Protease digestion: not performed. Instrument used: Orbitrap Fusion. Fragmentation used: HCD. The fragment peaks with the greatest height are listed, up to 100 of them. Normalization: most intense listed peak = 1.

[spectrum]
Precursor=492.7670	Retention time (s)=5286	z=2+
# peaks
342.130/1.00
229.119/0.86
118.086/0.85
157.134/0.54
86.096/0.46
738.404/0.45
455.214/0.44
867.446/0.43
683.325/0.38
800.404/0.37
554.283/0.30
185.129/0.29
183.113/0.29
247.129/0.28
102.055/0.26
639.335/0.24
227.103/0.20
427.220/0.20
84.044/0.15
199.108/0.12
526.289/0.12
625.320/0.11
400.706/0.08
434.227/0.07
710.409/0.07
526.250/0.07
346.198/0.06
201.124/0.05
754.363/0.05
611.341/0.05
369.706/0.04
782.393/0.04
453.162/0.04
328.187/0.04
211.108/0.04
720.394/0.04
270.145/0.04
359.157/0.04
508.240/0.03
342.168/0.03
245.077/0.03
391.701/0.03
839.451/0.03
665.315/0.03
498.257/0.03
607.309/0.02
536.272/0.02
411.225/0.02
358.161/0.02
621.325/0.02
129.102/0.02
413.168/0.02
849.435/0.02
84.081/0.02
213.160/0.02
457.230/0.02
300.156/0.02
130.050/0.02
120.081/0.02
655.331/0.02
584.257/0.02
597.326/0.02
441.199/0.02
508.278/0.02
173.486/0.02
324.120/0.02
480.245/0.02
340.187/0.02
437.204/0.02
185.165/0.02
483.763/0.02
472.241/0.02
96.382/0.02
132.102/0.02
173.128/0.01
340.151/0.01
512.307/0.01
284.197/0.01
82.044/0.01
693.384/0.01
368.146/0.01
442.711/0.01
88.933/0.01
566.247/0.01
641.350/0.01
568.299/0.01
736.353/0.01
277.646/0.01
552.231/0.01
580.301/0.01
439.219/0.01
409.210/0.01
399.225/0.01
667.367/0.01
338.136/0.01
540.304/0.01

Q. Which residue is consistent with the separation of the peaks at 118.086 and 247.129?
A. That is a gap of 129.043, so it matches glutamate (E) (residue mass 129.043).

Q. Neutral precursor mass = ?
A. 983.519 Da, found by subtracting 1.00728 from the m/z and multiplying the difference by 2.

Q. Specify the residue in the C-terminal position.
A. Residue: valine (V).

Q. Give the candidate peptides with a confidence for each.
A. ALPEDLVEV
Estimated confidence: firm, 99%

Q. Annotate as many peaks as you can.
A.
int PED	342.130
y2-H2O	229.119
y1	118.086
a2	157.134
imm(L/I)	86.096
b7	738.404
int LPED	455.214
b8	867.446
int PEDLVE	683.325
y7	800.404
int PEDLV	554.283
b2	185.129
y2	247.129
imm(E)	102.055
b6	639.335
int PE	227.103
imm(E-H2O)	84.044
int PE-CO	199.108
a7	710.409
b5	526.250
y3	346.198
a6	611.341
y7-H2O	782.393
y3-H2O	328.187
b7-H2O	720.394
b5-H2O	508.240
int ED	245.077
a8	839.451
a5	498.257
b4	411.225
int EDL	358.161
b6-H2O	621.325
b8-H2O	849.435
int LV	213.160
int EDLV	457.230
int PED-H2O	324.120
int LPE	340.187
int LV-CO	185.165
parent-H2O++	483.763
int EDL-H2O	340.151

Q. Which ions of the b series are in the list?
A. b2, b4, b5, b6, b7 and b8.

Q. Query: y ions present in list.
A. y1, y2, y3 and y7.

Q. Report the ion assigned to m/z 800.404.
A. m/z 800.404: y7, the last 7 residues (PEDLVEV), charge 1+.

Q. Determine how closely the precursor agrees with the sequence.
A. Theory gives m/z 492.7660; the error is then +1.9 ppm.